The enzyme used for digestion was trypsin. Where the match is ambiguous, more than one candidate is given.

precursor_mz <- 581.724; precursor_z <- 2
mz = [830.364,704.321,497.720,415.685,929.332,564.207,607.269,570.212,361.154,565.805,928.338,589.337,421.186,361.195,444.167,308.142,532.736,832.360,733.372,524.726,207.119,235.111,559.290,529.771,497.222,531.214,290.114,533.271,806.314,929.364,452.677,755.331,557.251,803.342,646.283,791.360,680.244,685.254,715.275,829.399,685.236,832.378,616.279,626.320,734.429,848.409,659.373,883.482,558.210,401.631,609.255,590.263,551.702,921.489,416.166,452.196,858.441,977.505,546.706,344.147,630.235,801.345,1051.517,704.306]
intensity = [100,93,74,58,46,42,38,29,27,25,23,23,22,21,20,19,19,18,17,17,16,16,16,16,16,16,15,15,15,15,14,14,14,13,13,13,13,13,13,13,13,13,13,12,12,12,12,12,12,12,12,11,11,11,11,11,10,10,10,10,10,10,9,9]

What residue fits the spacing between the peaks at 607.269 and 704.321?
The gap is 97.052, which matches proline (P), residue mass 97.053.

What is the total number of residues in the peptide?
Peptide length = 9 residues.

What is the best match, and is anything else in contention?
  AYGS[Phospho]PWC[Carbamidomethyl]NK, 0.99

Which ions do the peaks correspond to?
  421.19 y3
  607.27 y4
  704.32 y5
  928.34 y7
  235.11 b2
  344.15 y5-NH3 2+
  830.36 y7-H3PO4
  415.69 y7-H3PO4 2+
  497.22 y8-H3PO4 2+
  361.15 b4-H3PO4
  532.74 prec-H3PO4 2+

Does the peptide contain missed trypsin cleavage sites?
No missed cleavages.

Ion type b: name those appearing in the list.
b2.

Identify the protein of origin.
CCR4-NOT transcription complex subunit 1 (CNOT1, A5YKK6), residues 1700 to 1708.